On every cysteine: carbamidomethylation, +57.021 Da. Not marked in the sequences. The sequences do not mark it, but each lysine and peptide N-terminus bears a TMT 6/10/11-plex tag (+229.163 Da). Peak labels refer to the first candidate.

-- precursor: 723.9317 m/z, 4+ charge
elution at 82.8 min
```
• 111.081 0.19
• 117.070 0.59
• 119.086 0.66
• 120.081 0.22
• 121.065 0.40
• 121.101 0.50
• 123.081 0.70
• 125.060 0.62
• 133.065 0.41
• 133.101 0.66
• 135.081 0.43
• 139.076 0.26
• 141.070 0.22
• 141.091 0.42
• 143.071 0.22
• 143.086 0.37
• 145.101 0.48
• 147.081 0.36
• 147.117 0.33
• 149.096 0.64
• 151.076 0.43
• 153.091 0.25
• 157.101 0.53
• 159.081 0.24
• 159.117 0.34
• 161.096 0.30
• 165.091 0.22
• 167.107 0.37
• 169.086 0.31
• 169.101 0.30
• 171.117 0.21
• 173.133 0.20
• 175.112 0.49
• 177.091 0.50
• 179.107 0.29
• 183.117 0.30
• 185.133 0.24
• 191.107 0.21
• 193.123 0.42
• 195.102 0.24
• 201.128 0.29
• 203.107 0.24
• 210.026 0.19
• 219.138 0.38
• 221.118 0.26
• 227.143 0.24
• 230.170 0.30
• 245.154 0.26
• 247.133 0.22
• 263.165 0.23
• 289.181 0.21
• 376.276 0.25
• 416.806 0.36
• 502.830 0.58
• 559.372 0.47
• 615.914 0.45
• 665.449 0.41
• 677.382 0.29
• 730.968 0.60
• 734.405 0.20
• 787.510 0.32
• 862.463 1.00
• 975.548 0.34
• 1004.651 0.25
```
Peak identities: 376.276 y1 +K, 416.806 y3++ +KV, 1004.651 y5 +GD, 502.830 y5++, 559.372 y6++ +L, 615.914 y7++ +L, 665.449 y8++ +V, 730.968 y9++ +M, 787.510 y10++ +I, 677.382 b5, 734.405 b6 +G, 862.463 b7 +Q, 975.548 b8 +I, 120.081 immonium F, 230.170 whole tag
Hits:
#1 FVGGSGQISEQIMVLLGDKVK, probability 99%
Mods: only the fixed ones
Chemical formula: C122[13C]12H225N28[15N]3O36S
Error: +7.4 ppm
Matched intensity: 26%
Species: Mus musculus
Observed mass: 2891.698 Da

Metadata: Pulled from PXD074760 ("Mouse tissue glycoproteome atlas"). organism=Mus musculus. RIPA lysis, acetone precipitation, reduction/alkylation, trypsin digestion, TMT11plex labelling per tissue (5 male, 5 female, pooled reference), ZIC-HILIC glycopeptide enrichment; nanoLC on Aurora column, Orbitrap Exploris 240, positive DDA, stepped HCD for glycopeptides. Enzyme: trypsin. Spectra were recorded on Orbitrap Exploris 240 using HCD fragmentation.